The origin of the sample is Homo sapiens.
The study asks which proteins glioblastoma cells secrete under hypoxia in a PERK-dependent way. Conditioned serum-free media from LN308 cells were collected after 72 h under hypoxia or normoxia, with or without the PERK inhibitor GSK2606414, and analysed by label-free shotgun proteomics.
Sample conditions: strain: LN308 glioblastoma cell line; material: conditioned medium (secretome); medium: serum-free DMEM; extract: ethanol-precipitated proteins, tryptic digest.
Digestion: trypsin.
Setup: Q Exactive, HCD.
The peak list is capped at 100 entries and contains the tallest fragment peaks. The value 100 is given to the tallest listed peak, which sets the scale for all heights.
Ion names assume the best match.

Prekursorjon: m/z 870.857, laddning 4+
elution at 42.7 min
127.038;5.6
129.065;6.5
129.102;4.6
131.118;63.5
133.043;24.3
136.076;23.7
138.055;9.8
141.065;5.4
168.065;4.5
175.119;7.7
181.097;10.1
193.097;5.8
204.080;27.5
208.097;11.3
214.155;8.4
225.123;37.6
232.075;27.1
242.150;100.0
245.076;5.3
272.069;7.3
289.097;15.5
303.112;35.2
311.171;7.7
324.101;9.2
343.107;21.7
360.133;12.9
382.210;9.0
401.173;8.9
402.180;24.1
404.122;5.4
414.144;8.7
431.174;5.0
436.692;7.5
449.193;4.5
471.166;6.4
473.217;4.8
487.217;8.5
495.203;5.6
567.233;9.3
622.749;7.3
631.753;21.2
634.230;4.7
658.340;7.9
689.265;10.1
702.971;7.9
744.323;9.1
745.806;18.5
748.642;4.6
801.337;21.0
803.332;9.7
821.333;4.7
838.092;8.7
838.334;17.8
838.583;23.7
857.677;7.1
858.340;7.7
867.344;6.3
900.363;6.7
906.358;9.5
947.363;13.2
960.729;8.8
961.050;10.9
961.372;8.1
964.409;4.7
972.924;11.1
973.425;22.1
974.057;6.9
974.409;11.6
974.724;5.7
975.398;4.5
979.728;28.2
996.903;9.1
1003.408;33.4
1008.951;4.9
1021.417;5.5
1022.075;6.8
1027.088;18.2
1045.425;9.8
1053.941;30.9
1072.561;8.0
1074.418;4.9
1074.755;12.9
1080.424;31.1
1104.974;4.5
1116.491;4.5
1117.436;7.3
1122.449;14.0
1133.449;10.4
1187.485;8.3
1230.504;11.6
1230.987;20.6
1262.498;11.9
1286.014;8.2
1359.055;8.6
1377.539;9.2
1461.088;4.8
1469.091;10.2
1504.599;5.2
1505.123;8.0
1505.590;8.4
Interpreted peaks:
* 175.119 = y1
* 449.193 = y3
* 744.323 = y5
* 801.337 = y6
* 401.173 = y6(2+)
* 436.692 = y7(2+)
* 973.425 = y8
* 487.217 = y8(2+)
* 1133.449 = y9
* 567.233 = y9(2+)
* 1262.498 = y10
* 631.753 = y10(2+)
* 1377.539 = y11
* 689.265 = y11(2+)
* 745.806 = y12(2+)
* 803.332 = y13(2+)
* 867.344 = y14(2+)
* 947.363 = y15(2+)
* 996.903 = y16(2+)
* 1053.941 = y17(2+)
* 1122.449 = y18(2+)
* 748.642 = y18(3+)
* 1230.504 = y20(2+)
* 1359.055 = y22(2+)
* 906.358 = y22(3+)
* 960.729 = y23(3+)
* 1469.091 = y24(2+)
* 979.728 = y24(3+)
* 1504.599 = y25(2+)
* 1003.408 = y25(3+)
* 1027.088 = y26(3+)
* 1080.424 = y27(3+)
* 242.150 = b2
* 402.180 = b3
* 473.217 = b4
* 622.749 = y10-H2O(2+)
* 858.340 = y14-H2O(2+)
* 1045.425 = y17-NH3(2+)
* 1286.014 = y21-NH3(2+)
* 225.123 = b2-NH3
* 214.155 = a2
* 129.065 = int. AG
* 204.080 = int. C[Carbamidomethyl]A-CO
* 232.075 = int. C[Carbamidomethyl]A
* 245.076 = int. DE
* 289.097 = int. QC[Carbamidomethyl]
* 303.112 = int. C[Carbamidomethyl]AA
* 360.133 = int. QC[Carbamidomethyl]A
* 404.122 = int. C[Carbamidomethyl]QD
* 133.043 = imm C(cam)
* 136.076 = imm Y
What it could be:
1. IQC[Carbamidomethyl]AAGYEQSEHNVC[Carbamidomethyl]QDIDEC[Carbamidomethyl]TAGTH[Carbamidomethyl]NC[Carbamidomethyl]R (confidence 0.75)